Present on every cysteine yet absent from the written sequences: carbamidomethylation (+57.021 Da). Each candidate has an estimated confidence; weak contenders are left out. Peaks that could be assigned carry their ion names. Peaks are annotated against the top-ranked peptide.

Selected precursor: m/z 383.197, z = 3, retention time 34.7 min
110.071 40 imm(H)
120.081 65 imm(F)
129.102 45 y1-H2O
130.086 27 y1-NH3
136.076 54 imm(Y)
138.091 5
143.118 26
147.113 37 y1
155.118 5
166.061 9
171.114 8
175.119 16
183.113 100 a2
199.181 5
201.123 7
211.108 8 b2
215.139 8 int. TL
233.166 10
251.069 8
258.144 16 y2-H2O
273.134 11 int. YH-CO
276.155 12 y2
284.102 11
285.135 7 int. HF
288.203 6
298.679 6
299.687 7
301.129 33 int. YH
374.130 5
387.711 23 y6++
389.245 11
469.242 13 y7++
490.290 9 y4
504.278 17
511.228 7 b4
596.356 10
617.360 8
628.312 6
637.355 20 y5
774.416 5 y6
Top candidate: [Glu->pyro-Glu]-EVYHFTLEK [moderate, 70%]

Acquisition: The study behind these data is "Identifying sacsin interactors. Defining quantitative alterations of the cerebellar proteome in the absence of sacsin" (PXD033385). Species listed for the study: Homo sapiens and Mus musculus. Sample conditions: strain: C57BL/6; material: cerebellum; genotype: Sacs knockout; extract: whole tissue lysate (8 M urea); method: Orbitrap Exploris 480. Enzyme used for proteolysis: trypsin. Method used for fragmentation: HCD.